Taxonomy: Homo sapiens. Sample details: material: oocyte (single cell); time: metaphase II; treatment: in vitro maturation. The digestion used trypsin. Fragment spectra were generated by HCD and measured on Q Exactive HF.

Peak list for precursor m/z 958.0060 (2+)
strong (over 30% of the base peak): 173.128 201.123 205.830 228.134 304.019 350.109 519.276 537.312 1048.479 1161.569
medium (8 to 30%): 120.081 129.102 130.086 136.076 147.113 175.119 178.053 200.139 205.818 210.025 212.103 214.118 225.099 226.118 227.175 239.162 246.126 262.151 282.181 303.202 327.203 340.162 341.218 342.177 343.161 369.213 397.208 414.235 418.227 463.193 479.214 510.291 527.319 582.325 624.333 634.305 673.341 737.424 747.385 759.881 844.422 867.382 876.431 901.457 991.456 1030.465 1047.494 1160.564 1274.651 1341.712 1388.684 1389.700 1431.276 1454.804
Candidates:
#1 SLVNLNLLGN[Deamidated]ELDTDGVK	near certain
Elemental formula: C82H139N21O31; Calculated monoisotopic mass: 1913.9946 Da; Precursor error: +1.5 ppm; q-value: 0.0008; Taxon: Homo sapiens; Order taken from the database: S1-L2, V3-N4, G16-V17
Interpreted peaks:
129.102 y1-H2O
130.086 y1-NH3
147.113 y1
173.128 a2
200.139 internal NL-CO
201.123 b2
214.118 internal VN
227.175 internal LL
228.134 internal NL
282.181 b3-H2O
303.202 y3
327.203 internal LVN
341.218 internal LNL
342.177 internal NLN
397.208 b4-NH3
414.235 b4
418.227 y4
510.291 b5-NH3
519.276 y5
527.319 b5
624.333 b6-NH3
634.305 y6
737.424 b7-NH3
747.385 y7
876.431 y8
991.456 y9
1030.465 y10-H2O
1048.479 y10
1161.569 y11
1274.651 y12
1388.684 y13